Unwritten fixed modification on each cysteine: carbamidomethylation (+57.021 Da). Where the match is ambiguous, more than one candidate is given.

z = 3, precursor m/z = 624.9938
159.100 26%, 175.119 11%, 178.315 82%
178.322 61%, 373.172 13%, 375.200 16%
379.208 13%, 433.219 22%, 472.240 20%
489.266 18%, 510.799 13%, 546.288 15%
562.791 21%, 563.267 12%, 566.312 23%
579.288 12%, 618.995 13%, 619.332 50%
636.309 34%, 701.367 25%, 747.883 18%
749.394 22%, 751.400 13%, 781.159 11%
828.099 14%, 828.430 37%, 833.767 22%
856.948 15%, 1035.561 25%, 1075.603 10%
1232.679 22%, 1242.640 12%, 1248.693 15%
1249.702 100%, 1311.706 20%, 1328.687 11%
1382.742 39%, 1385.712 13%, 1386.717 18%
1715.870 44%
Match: GSEVVGMIHTLLGAEGFR
Confidence in the match: tentative
Runners-up: GSEVVGMLHTLLGAEGFR [tentative]
Assignments under the best match: 175.12 y1; 379.21 y3; 579.29 y5; 636.31 y6; 749.39 y7; 375.20 y7++; 701.37 y13++; 159.10 z1; 563.27 z5; 1328.69 z12; 1385.71 z13; 856.95 z16++; 373.17 b4; 472.24 b5; 562.79 b11++; 619.33 b12++; 747.88 b15++; 489.27 c5; 546.29 c6; 1311.71 c13; 1382.74 c14; 1715.87 c17; 1386.72 z13+H; 619.00 prec-H2O+++

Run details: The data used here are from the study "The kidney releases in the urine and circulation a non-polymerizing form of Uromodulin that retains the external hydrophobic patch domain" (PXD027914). Sample conditions: organism: Homo sapiens; method: Orbitrap Fusion Lumos, trypsin digest, EThcD. Enzymatic digestion was performed using trypsin. Precursor fragmentation: EThcD.